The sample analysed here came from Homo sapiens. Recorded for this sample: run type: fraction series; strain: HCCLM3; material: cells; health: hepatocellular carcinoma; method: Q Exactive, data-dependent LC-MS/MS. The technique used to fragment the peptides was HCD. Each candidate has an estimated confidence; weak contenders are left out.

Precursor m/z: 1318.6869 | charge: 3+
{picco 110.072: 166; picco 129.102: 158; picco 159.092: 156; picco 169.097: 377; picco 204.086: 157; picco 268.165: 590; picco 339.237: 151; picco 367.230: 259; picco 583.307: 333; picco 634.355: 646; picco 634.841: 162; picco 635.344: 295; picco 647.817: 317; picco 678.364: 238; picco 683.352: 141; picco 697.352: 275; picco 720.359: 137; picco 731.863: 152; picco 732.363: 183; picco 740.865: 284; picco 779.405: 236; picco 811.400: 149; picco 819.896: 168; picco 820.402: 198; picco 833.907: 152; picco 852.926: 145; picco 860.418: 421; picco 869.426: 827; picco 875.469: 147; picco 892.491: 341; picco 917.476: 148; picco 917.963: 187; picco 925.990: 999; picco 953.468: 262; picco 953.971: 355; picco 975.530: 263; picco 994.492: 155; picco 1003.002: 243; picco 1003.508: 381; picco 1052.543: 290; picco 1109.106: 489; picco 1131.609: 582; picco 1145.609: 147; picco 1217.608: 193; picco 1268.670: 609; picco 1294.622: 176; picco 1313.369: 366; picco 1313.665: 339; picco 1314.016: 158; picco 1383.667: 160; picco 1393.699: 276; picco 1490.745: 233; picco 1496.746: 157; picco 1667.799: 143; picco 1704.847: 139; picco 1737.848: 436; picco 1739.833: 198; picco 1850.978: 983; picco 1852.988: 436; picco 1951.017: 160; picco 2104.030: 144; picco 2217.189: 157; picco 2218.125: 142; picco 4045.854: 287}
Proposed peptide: KINNAHTIGC(cam)NAVSWAPAVVPGSLIDHPSGQKPNYIK (strong, 90%)
Formula: C176H277N51O51S
Calculated monoisotopic mass: 3953.0370 Da
Matched intensity: 74%
Bonds covered: 15 of 36
Protein: Protein SEC13 homolog (SEC13, P55735)
Residues: 144-180
Peak assignments:
{picco 110.072: 166 [imm(H)]; picco 129.102: 158 [y1-H2O]; picco 159.092: 156 [imm(W)]; picco 169.097: 377 [int. AP]; picco 204.086: 157 [unknown]; picco 268.165: 590 [int. PAV]; picco 339.237: 151 [unknown]; picco 367.230: 259 [int. PAVV]; picco 583.307: 333 [int. PGSLID]; picco 634.355: 646 [y5]; picco 634.841: 162 [y11++]; picco 635.344: 295 [unknown]; picco 647.817: 317 [b12++]; picco 678.364: 238 [b6]; picco 683.352: 141 [y12-H2O++]; picco 697.352: 275 [b13++]; picco 720.359: 137 [unknown]; picco 731.863: 152 [b14-H2O++]; picco 732.363: 183 [b14-NH3++]; picco 740.865: 284 [b14++]; picco 779.405: 236 [b7]; picco 811.400: 149 [unknown]; picco 819.896: 168 [unknown]; picco 820.402: 198 [unknown]; picco 833.907: 152 [b15++]; picco 852.926: 145 [unknown]; picco 860.418: 421 [b16-H2O++]; picco 869.426: 827 [b16++]; picco 875.469: 147 [b8-NH3]; picco 892.491: 341 [b8]; picco 917.476: 148 [y17-NH3++]; picco 917.963: 187 [b17++]; picco 925.990: 999 [y17++]; picco 953.468: 262 [b18++]; picco 953.971: 355 [b18++ iso1]; picco 975.530: 263 [y18++]; picco 994.492: 155 [b19-NH3++]; picco 1003.002: 243 [b19++]; picco 1003.508: 381 [b19++ iso1]; picco 1052.543: 290 [b20++]; picco 1109.106: 489 [y21++]; picco 1131.609: 582 [y10]; picco 1145.609: 147 [unknown]; picco 1217.608: 193 [unknown]; picco 1268.670: 609 [y11]; picco 1294.622: 176 [b12]; picco 1313.369: 366 [unknown]; picco 1313.665: 339 [unknown]; picco 1314.016: 158 [unknown]; picco 1383.667: 160 [unknown]; picco 1393.699: 276 [b13]; picco 1490.745: 233 [unknown]; picco 1496.746: 157 [unknown]; picco 1667.799: 143 [unknown]; picco 1704.847: 139 [unknown]; picco 1737.848: 436 [b16]; picco 1739.833: 198 [unknown]; picco 1850.978: 983 [y17]; picco 1852.988: 436 [unknown]; picco 1951.017: 160 [unknown]; picco 2104.030: 144 [unknown]; picco 2217.189: 157 [y21]; picco 2218.125: 142 [unknown]; picco 4045.854: 287 [unknown]}